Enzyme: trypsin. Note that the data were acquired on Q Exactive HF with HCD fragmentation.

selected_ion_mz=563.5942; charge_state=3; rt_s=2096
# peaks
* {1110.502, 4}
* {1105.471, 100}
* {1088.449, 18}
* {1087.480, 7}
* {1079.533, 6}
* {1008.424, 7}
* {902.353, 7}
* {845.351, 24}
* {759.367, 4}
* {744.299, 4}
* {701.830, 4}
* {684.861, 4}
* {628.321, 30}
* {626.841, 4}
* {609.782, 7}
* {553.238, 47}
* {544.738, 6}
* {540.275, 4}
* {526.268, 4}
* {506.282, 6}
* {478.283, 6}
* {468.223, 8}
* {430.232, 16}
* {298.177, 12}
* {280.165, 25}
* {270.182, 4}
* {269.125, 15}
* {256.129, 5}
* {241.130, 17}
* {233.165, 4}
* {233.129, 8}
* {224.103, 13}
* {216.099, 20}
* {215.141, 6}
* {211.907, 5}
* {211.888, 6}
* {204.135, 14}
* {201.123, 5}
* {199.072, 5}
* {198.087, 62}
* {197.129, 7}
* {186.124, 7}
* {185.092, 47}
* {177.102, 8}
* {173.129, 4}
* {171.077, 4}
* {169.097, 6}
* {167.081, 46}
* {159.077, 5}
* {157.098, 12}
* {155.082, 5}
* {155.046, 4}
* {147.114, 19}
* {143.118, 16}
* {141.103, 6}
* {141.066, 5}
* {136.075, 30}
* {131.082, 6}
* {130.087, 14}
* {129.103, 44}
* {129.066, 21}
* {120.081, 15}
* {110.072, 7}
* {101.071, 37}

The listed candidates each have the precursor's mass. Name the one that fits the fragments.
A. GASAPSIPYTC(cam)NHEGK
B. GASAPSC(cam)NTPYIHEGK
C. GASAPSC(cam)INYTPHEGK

Candidate A, GASAPSIPYTC(cam)NHEGK. Series b and y, matched ions: 11 for A, 6 for B and 6 for C.

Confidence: confident
Peak identities:
a2	101.071
imm(H)	110.072
b2	129.066
y1-H2O	129.103
y1-NH3	130.087
AS-CO internal	131.082
imm(Y)	136.075
AS-H2O internal	141.066
AP-CO internal	141.103
y1	147.114
PS-CO internal	157.098
AS internal	159.077
PS-H2O internal	167.081
AP internal	169.097
SI-CO internal	173.129
PS internal	185.092
y2-H2O	186.124
b3-H2O	198.087
SI internal	201.123
y2	204.135
b3	216.099
SAP internal	256.129
b4-H2O	269.125
PSI-H2O internal	280.165
PSI internal	298.177
y9-NH3(2+)	544.738
y9(2+)	553.238
y10(2+)	609.782
y12(2+)	701.830
y6	744.299
y7	845.351
y8	1008.424
b11-H2O	1087.480
y9-NH3	1088.449
y9	1105.471